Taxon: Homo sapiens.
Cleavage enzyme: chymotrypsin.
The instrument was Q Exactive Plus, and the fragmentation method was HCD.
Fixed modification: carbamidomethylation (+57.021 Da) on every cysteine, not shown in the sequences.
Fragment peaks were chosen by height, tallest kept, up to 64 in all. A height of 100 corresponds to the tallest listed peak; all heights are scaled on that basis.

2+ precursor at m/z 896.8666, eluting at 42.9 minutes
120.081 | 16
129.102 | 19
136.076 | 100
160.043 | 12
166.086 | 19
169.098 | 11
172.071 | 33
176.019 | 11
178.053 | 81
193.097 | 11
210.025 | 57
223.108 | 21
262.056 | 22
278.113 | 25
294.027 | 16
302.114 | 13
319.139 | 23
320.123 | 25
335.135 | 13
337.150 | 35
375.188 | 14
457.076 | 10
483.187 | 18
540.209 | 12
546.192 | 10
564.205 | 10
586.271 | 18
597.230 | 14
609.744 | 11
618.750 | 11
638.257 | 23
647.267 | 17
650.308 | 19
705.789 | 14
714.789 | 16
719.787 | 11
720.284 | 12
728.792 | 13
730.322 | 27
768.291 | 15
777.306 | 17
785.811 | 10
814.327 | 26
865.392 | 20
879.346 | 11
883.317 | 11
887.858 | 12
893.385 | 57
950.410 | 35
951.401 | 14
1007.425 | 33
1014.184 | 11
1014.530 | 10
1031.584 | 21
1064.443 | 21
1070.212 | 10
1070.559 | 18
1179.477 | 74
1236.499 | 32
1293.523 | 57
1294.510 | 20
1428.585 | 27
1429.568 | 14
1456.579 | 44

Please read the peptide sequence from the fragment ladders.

The 2+ precursor at m/z 896.8666 corresponds to a neutral mass of 1791.719 Da.

Reading from the C-terminal end, the y series starts at water plus a proton (19.018):
y1 166.086: +147.068 = F
y2 223.108: +57.022 = G
y3 337.150: +114.042 = N
Interval from the last y ion to the full peptide (MH+): 1455.58 = an unresolved gap

Here is the b series, read from the N-terminus and starting from a proton (1.007):
b? 172.071: +171.064 = a gap consistent with G + N
b? 586.271: +414.200 = an unresolved gap
b? 730.322: +144.051 = a gap consistent with G + S
b? 893.385: +163.063 = Y
b? 950.410: +57.025 = G
b? 1007.425: +57.015 = G
b? 1064.443: +57.018 = G
b? 1179.477: +115.034 = D
b? 1236.499: +57.022 = G
b? 1293.523: +57.024 = G
b? 1456.579: +163.056 = Y
MH+ - H2O - last b ion: 318.14 = an unresolved gap

Putting the steps together: <gap 171.064><gap 414.200><gap 144.051>YGGGDGGYNGF. This is not a full sequence.

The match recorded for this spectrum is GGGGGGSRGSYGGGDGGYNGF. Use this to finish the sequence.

Gap 171.064 -> GGG (171.064)
Gap 414.200 -> GGGSR (414.198)
Gap 144.051 -> GS (144.053)
Peptide mass: 1791.720 Da (calculated).

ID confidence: 0.99
Labelled peaks: imm F = 120.081, imm Y = 136.076, y1 = 166.086, b3 = 172.071, y2 = 223.108, internal YN = 278.113, y3-H2O = 319.139, y3-NH3 = 320.123, internal GYN = 335.135, y3 = 337.150, y4-NH3 = 483.187, y5-NH3 = 540.209, b8 = 586.271, y6-NH3 = 597.230, b16-H2O++ = 609.744, b16++ = 618.750, b17-H2O++ = 638.257, b17++ = 647.267, b18-H2O++ = 719.787, b18-NH3++ = 720.284, b18++ = 728.792, b10 = 730.322, y8-H2O = 768.291, b19-NH3++ = 777.306, b19++ = 785.811, b20++ = 814.327, a11 = 865.392, y10-NH3 = 883.317, precursor-H2O++ = 887.858, b11 = 893.385, b12 = 950.410, b13 = 1007.425, b14 = 1064.443, b15 = 1179.477, b16 = 1236.499, b17 = 1293.523, a18 = 1428.585, b18 = 1456.579